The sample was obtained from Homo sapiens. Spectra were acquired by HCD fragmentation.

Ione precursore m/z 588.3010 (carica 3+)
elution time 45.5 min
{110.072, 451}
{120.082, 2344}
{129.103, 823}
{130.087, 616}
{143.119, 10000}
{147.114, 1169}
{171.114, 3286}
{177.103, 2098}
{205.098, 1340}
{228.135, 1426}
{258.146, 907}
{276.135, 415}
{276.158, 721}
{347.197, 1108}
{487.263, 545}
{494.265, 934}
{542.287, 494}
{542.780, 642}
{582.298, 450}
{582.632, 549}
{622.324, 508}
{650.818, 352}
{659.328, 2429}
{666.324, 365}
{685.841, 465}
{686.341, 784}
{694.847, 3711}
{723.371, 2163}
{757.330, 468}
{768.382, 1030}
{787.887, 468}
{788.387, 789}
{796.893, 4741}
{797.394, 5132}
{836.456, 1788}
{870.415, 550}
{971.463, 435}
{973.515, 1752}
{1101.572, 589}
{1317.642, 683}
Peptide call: GLGFASEQHLTQFAEK
Assignment confidence: firm, 99%
Mods: none
Calculated monoisotopic mass: 1761.8686 Da
Precursor mass error: +7.1 ppm
Matched intensity: 97%
Measured neutral mass: 1761.881 Da
Order taken from the database: G1-L2, S6-E7
Identified fragments: 110.07 [imm. H], 120.08 [imm. F], 129.10 [y1-H2O], 130.09 [y1-NH3], 143.12 [a2], 147.11 [y1], 171.11 [b2], 177.10 [int GF-CO], 205.10 [int GF], 228.14 [b3], 258.15 [y2-H2O], 276.14 [int QF], 276.16 [y2], 347.20 [y3], 487.26 [y8++], 494.27 [y4], 542.29 [y9-H2O++], 542.78 [y9-NH3++], 582.30 [prec-H2O+++], 582.63 [prec-H2O+++ isotope], 622.32 [y5], 650.82 [y11-NH3++], 659.33 [y11++], 685.84 [y12-H2O++], 686.34 [y12-NH3++], 694.85 [y12++], 723.37 [y6], 768.38 [y13++], 787.89 [y14-H2O++], 788.39 [y14-NH3++], 796.89 [y14++], 797.39 [y14++ isotope], 836.46 [y7], 973.52 [y8], 1101.57 [y9], 1317.64 [y11]